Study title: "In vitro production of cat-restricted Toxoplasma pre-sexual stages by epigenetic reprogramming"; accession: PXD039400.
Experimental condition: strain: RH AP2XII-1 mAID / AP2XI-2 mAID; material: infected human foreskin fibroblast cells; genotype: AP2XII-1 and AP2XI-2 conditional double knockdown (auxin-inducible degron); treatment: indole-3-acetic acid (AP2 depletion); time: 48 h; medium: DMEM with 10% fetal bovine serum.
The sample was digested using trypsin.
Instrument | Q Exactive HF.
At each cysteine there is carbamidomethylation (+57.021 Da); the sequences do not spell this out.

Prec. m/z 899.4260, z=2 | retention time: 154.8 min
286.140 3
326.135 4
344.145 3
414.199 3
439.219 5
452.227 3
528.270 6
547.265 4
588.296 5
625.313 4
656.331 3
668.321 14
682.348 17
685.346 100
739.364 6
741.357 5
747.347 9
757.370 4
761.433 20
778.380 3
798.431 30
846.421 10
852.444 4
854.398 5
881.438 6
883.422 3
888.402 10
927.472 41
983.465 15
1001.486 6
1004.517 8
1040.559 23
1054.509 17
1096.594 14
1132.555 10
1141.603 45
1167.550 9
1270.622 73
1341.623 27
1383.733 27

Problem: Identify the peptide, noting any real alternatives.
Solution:
1. [Acetyl]-AETLASEAHVAEWADR (firm, 99%)

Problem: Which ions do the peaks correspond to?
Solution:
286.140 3 n/a
326.135 4 b3-H2O
344.145 3 b3
414.199 3 n/a
439.219 5 b4-H2O
452.227 3 n/a
528.270 6 b5
547.265 4 y4
588.296 5 n/a
625.313 4 n/a
656.331 3 n/a
668.321 14 n/a
682.348 17 n/a
685.346 100 n/a
739.364 6 n/a
741.357 5 n/a
747.347 9 y6
757.370 4 n/a
761.433 20 n/a
778.380 3 y14++
798.431 30 n/a
846.421 10 y7
852.444 4 n/a
854.398 5 n/a
881.438 6 n/a
883.422 3 n/a
888.402 10 n/a
927.472 41 n/a
983.465 15 y8
1001.486 6 n/a
1004.517 8 n/a
1040.559 23 n/a
1054.509 17 y9
1096.594 14 n/a
1132.555 10 n/a
1141.603 45 n/a
1167.550 9 n/a
1270.622 73 n/a
1341.623 27 y12
1383.733 27 n/a

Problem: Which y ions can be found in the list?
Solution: y4, y6, y7, y8, y9, y12 and y14.

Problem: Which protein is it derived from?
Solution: Glutaredoxin (TGVEG_279400, A0A125YYW6, Toxoplasma gondii), residues 36 to 51 (other genes whose proteins hold it: 1).